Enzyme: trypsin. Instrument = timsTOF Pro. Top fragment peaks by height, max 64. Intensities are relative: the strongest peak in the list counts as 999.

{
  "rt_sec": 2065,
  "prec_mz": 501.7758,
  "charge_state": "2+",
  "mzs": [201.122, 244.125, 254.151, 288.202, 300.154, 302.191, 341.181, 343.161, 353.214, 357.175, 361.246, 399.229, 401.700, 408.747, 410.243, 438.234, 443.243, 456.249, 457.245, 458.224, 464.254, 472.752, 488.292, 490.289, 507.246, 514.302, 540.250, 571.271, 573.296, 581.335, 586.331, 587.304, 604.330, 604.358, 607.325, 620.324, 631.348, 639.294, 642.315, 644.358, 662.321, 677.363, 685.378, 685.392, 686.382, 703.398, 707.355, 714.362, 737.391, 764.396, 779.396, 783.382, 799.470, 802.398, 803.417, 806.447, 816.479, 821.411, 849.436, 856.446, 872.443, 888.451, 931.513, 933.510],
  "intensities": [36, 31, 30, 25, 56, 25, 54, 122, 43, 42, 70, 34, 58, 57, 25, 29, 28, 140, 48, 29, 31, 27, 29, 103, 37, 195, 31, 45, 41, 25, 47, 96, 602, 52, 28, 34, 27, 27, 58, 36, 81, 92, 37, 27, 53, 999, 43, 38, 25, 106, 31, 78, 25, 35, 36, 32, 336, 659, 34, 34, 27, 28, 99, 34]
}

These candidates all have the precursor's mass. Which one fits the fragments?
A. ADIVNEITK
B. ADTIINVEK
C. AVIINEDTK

The answer is A, ADIVNEITK.

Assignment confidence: 99%
Fragment matches:
- 300.154: b3
- 343.161: int. VNE
- 361.246: y3
- 399.229: b4
- 408.747: y7^2+
- 456.249: int. IVNE
- 457.245: y8-H2O^2+
- 458.224: int. NEIT
- 490.289: y4
- 586.331: y5-H2O
- 587.304: y5-NH3
- 604.330: y5
- 642.315: b6
- 685.392: y6-H2O
- 686.382: y6-NH3
- 703.398: y6
- 737.391: b7-H2O
- 799.470: y7-NH3
- 816.479: y7
- 856.446: b8
- 931.513: y8